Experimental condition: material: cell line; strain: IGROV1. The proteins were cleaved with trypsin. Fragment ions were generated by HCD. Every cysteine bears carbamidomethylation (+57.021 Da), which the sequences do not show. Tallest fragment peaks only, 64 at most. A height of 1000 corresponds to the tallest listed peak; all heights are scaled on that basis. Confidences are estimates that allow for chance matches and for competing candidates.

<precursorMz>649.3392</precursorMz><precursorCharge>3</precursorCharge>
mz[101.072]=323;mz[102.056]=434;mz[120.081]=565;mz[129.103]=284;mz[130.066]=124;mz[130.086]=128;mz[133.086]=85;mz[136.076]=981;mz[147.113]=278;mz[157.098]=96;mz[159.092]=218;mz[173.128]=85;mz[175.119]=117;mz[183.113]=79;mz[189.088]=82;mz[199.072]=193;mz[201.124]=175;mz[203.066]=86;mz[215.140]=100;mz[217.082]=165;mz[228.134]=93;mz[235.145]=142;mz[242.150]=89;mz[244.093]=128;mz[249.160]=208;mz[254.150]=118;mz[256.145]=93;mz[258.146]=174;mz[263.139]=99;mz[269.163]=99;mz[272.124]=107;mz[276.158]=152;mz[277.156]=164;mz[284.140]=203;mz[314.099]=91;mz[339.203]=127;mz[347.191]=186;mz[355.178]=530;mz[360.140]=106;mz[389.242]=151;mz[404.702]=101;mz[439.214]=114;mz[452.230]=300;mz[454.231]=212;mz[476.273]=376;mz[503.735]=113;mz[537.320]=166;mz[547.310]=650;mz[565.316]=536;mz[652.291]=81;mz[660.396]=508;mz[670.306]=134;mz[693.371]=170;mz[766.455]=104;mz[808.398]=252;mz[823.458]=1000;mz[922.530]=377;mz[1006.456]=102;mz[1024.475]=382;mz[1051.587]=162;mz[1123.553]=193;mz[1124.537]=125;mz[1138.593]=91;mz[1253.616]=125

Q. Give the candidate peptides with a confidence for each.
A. PWAPLQDSEVYLASLEK
Confidence in the match: 99%

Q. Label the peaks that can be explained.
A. 147.113: y1+, 276.158: y2+, 389.242: y3+, 476.273: y4+, 547.310: y5+, 660.396: y6+, 823.458: y7+, 922.530: y8+, 1138.593: y10+, 1253.616: y11+, 284.140: b2+, 355.178: b3+, 452.230: b4+, 565.316: b5+, 693.371: b6+, 808.398: b7+, 1024.475: b9+, 1123.553: b10+, 129.103: y1-H2O+, 130.086: y1-NH3+, 258.146: y2-H2O+, 130.066: y2-NH3++, 1006.456: b9-H2O+, 256.145: a2+, 537.320: a5+, 173.128: internal SL-CO, 183.113: internal SL-H2O, 189.088: internal SE-CO, 199.072: internal SE-H2O, 201.124: internal SL, 203.066: internal DS, 217.082: internal SE, 235.145: internal VY-CO, 242.150: internal LQ, 244.093: internal QD, 249.160: internal YL-CO, 263.139: internal VY, 277.156: internal YL, 339.203: internal PLQ, 454.231: internal PLQD, 670.306: internal PLQDSE, 101.072: Q immonium, 102.056: E immonium, 136.076: Y immonium, 159.092: W immonium

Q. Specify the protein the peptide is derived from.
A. Coiled-coil domain-containing protein 32 (CCDC32, Q9BV29), residues 67 to 83.

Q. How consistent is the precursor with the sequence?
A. The expected m/z is 649.3350, making the error +6.4 ppm.

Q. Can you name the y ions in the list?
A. y1, y2, y3, y4, y5, y6, y7, y8, y10 and y11.

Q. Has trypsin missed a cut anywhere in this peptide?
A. No missed cleavages.